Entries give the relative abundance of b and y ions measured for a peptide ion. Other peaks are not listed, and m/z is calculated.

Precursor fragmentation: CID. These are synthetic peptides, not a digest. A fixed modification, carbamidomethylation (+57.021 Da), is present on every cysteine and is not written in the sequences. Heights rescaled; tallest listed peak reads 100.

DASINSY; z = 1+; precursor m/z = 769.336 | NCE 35
269.113, 3 "y2"
274.103, 9 "b3"
383.156, 51 "y3"
387.187, 22 "b4"
496.240, 14 "y4"
501.230, 43 "b5"
583.272, 30 "y5"
588.262, 100 "b6"
654.309, 3 "y6"

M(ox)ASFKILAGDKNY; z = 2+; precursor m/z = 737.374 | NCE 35
219.080, 7 "b2"
296.124, 12 "y2"
306.112, 6 "b3"
390.698, 1 "y7++"
424.219, 26 "y3"
453.180, 4 "b4"
468.255, 3 "b9++"
511.287, 1 "y9++"
525.768, 3 "b10++"
539.246, 8 "y4"
581.275, 19 "b5"
584.822, 1 "y10++"
589.816, 24 "b11++"
596.267, 43 "y5"
628.338, 21 "y11++"
646.837, 100 "b12++"
663.856, 4 "y12++"
667.305, 57 "y6"
694.359, 29 "b6"
780.389, 39 "y7"
807.443, 53 "b7"
878.480, 51 "b8"
893.473, 31 "y8"
935.502, 11 "b9"
1021.568, 21 "y9"
1050.529, 74 "b10"
1168.636, 15 "y10"
1178.624, 43 "b11"
1255.668, 15 "y11"
1326.705, 1 "y12"

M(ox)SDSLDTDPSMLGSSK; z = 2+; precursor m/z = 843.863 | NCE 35
321.177, 2 "y3"
350.102, 5 "b3"
378.198, 16 "y4"
437.134, 6 "b4"
491.282, 17 "y5"
550.218, 9 "b5"
569.258, 1 "y11++"
622.323, 6 "y6"
665.245, 21 "b6"
709.355, 5 "y7"
726.830, 2 "y14++"
766.292, 13 "b7"
770.346, 2 "y15++"
806.408, 100 "y8"
881.319, 43 "b8"
921.435, 38 "y9"
978.372, 1 "b9"
1022.482, 41 "y10"
1065.404, 4 "b10"
1137.509, 68 "y11"
1196.445, 10 "b11"
1250.593, 15 "y12"
1309.529, 14 "b12"
1337.625, 16 "y13"
1366.550, 2 "b13"
1452.652, 7 "y14"
1453.582, 5 "b14"
1540.614, 2 "b15"

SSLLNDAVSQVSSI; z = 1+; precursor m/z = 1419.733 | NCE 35
533.293, 1 "y5"
620.325, 3 "y6"
630.309, 1 "b6"
701.346, 2 "b7"
719.393, 6 "y7"
790.430, 6 "y8"
800.415, 16 "b8"
887.447, 7 "b9"
1015.505, 21 "b10"
1019.500, 3 "y10"
1114.574, 100 "b11"
1132.584, 10 "y11"
1201.606, 21 "b12"
1288.638, 25 "b13"

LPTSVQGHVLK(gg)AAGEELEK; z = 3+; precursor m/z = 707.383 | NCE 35
211.144, 2 "b2"
259.645, 2 "y4++"
276.155, 6 "y2"
312.192, 6 "b3"
324.166, 1 "y5++"
352.677, 25 "y6++"
388.195, 3 "y7++"
389.239, 8 "y3"
399.224, 8 "b4"
410.719, 2 "b8++"
423.714, 3 "y8++"
460.253, 11 "b9++"
498.292, 14 "b5"
516.795, 12 "b10++"
518.282, 15 "y4"
544.783, 31 "y9++"
601.325, 22 "y10++"
626.351, 18 "b6"
637.864, 49 "b11++"
647.325, 17 "y5"
650.859, 28 "y11++"
673.383, 61 "b12++"
683.372, 10 "b7"
719.388, 14 "y12++"
737.412, 5 "b14++"
747.899, 19 "y13++"
775.383, 44 "y7"
801.934, 15 "b15++"
811.928, 40 "y14++"
820.431, 18 "b8"
846.420, 47 "y8"
861.463, 26 "y15++"
866.455, 10 "b16++"
904.979, 70 "y16++"
919.500, 16 "b9"
922.997, 14 "b17++"
955.503, 100 "y17++"
987.518, 26 "b18++"
1004.029, 14 "y18++"
1032.584, 15 "b10"
1088.558, 17 "y9"
1201.642, 5 "y10"
1274.722, 1 "b11"

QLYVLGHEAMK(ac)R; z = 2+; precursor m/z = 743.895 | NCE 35
242.150, 5 "b2"
345.224, 6 "y2"
405.213, 16 "b3"
406.227, 2 "b7++"
407.205, 4 "y6++"
435.716, 4 "y7++"
470.748, 2 "b8++"
476.265, 10 "y3"
492.258, 9 "y8++"
504.282, 7 "b4"
506.267, 2 "b9++"
541.792, 7 "y9++"
547.302, 19 "y4"
617.366, 10 "b5"
623.324, 36 "y10++"
656.840, 3 "b11++"
674.387, 4 "b6"
676.345, 26 "y5"
679.866, 10 "y11++"
811.446, 9 "b7"
813.404, 26 "y6"
870.425, 100 "y7"
940.489, 6 "b8"
983.509, 58 "y8"
1011.526, 5 "b9"
1082.578, 24 "y9"
1142.566, 4 "b10"
1245.641, 20 "y10"
1312.672, 9 "b11"

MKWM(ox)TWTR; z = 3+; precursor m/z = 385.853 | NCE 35
130.575, 14 "b2++"
175.119, 26 "y1"
223.615, 14 "b3++"
231.627, 19 "y3++"
260.143, 14 "b2"
276.167, 55 "y2"
282.150, 24 "y4++"
297.132, 7 "b4++"
347.656, 57 "b5++"
355.668, 10 "y5++"
440.696, 26 "b6++"
446.222, 5 "b3"
448.708, 21 "y6++"
462.246, 100 "y3"
491.220, 7 "b7++"
512.755, 98 "y7++"
563.294, 38 "y4"
593.257, 12 "b4"
694.305, 10 "b5"

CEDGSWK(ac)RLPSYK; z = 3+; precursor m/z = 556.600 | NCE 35
199.108, 4 "y3++"
290.081, 6 "b2"
310.176, 2 "y2"
382.227, 3 "y6++"
405.107, 4 "b3"
467.279, 4 "y7++"
494.261, 7 "y4"
531.227, 2 "b8++"
587.769, 1 "b9++"
603.835, 5 "y9++"
607.345, 1 "y5"
632.346, 31 "y10++"
679.812, 1 "b11++"
689.859, 100 "y11++"
754.381, 11 "y12++"
761.343, 2 "b12++"

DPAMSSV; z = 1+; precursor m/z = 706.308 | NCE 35
213.087, 4 "b2"
284.124, 52 "b3"
292.150, 2 "y3"
415.165, 72 "b4"
423.191, 15 "y4"
494.228, 5 "y5"
502.197, 100 "b5"
589.229, 67 "b6"
591.281, 5 "y6"

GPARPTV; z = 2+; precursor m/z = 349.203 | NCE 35
118.086, 5 "y1"
155.081, 14 "b2"
219.134, 2 "y2"
226.119, 6 "b3"
272.166, 100 "y5++"
290.664, 24 "b6++"
316.187, 31 "y3"
320.692, 24 "y6++"
382.220, 24 "b4"
472.288, 17 "y4"
479.272, 2 "b5"
543.325, 58 "y5"
580.320, 16 "b6"

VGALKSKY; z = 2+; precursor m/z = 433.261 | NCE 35
157.097, 16 "b2"
182.081, 27 "y1"
228.134, 18 "b3"
310.176, 4 "y2"
319.697, 4 "y5++"
341.218, 10 "b4"
342.724, 17 "b7++"
355.216, 48 "y6++"
383.727, 100 "y7++"
397.208, 17 "y3"
469.313, 7 "b5"
525.303, 30 "y4"
556.345, 10 "b6"
638.387, 21 "y5"
684.440, 35 "b7"
709.424, 18 "y6"
766.446, 33 "y7"

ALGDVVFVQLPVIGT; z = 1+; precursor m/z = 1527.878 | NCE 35
486.292, 2 "y5"
555.314, 1 "b6"
599.376, 3 "y6"
702.382, 4 "b7"
727.435, 6 "y7"
801.451, 13 "b8"
826.503, 4 "y8"
929.509, 25 "b9"
973.572, 3 "y9"
1042.593, 100 "b10"
1072.640, 2 "y10"
1139.646, 3 "b11"
1238.714, 28 "b12"
1343.757, 2 "y13"
1351.798, 80 "b13"
1408.820, 20 "b14"